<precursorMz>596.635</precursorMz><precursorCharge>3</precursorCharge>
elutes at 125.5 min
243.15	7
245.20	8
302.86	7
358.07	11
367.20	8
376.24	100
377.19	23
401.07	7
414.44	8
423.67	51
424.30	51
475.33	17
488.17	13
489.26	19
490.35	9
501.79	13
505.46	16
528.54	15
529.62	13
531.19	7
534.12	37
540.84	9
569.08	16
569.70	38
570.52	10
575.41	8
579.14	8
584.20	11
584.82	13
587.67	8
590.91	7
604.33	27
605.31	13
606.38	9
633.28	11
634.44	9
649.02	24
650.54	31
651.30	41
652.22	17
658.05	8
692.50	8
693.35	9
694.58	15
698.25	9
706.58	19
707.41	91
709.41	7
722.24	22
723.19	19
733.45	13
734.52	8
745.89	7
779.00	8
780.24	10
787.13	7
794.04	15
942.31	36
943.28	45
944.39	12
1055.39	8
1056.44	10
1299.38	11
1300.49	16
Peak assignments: 376.24 y1, 489.26 y2, 604.33 y3, 302.86 y3^2, 733.45 y4, 367.20 y4^2, 423.67 y5^2, 505.46 y6^2, 534.12 y7^2, 569.70 y8^2, 694.58 y10^2, 401.07 b4, 488.17 b5, 722.24 b7, 942.31 b9, 1055.39 b10, 1299.38 b12, 633.28 b6-18, 650.54 b12^2 or y9^2, 590.91 parent-18^3, 377.19 y1+i, 605.31 y3+i
Possible sequences:
  SDPTSYAGYIEDLK[+229.1629] (99%)
Modified residues: a TMT 6/10/11-plex tag on K14; Chemical formula: C77[13C]4H123N16[15N]O28; Calculated monoisotopic mass: 1786.8828 Da; Bond coverage: 10 of 13; From protein: Sodium/potassium-transporting ATPase subunit beta-3 (ATP1B3, P54709); Species: Homo sapiens; Stretches of unproven order: S1-T4

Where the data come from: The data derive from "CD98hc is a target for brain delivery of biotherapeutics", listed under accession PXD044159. In terms of species, the sample is from Homo sapiens. Peptides were generated by digestion with trypsin. Fragmentation: CID; instrument: Orbitrap Fusion. Fragments were measured at unit resolution, so match them within 0.5 m/z.